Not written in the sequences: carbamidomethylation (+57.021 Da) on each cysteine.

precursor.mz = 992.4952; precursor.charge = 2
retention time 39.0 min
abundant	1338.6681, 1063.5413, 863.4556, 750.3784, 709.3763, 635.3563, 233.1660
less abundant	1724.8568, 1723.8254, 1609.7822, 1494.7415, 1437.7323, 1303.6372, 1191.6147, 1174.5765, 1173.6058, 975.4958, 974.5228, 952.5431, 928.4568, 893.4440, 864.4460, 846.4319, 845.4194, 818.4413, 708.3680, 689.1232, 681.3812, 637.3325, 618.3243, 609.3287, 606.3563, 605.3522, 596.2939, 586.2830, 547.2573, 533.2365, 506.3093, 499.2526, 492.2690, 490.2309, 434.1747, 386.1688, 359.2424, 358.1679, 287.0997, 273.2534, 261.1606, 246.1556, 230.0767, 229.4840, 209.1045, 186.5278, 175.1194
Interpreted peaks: [(175.12, "y1 +R"), (246.16, "y2 +A"), (359.24, "y3 +L"), (506.31, "y4 +F"), (635.36, "y5 +E"), (750.38, "y6 +N[+0.9840]"), (863.46, "y7 +L"), (1063.54, "y9 +AE"), (1191.61, "y10 +Q"), (596.29, "y10++"), (1338.67, "y11 +F"), (1437.73, "y12 +V"), (1494.74, "y13 +G"), (1609.78, "y14 +D"), (1723.83, "y15 +N"), (261.16, "b2 +FI"), (490.23, "b4 +ND"), (547.26, "b5 +G"), (618.32, "y5-NH3"), (846.43, "y7-NH3"), (975.50, "y8-NH3"), (1173.61, "y10-H2O"), (1174.58, "y10-NH3"), (233.17, "a2"), (230.08, "internal ND"), (287.10, "internal NDG"), (386.17, "internal NDGV")]
Interpretation: FINDGVFQAELN[+0.9840]EFLAR - 99%
PTMs: deamidation on N12
Precursor error: +1.0 ppm
Explained intensity: 65%
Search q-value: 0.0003
Order not shown by the fragments: F1-I2, A9-E10

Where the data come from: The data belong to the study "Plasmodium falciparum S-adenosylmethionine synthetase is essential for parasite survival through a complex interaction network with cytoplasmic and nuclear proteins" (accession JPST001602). Experimental condition: organism: Plasmodium falciparum; strain: NF54; extract: streptavidin pull-down of biotinylated proteins; method: nanoLC-MS/MS Orbitrap Exploris 480 DDA positive mode. Proteins were subjected to digestion with trypsin. Tandem mass spectra were obtained by HCD.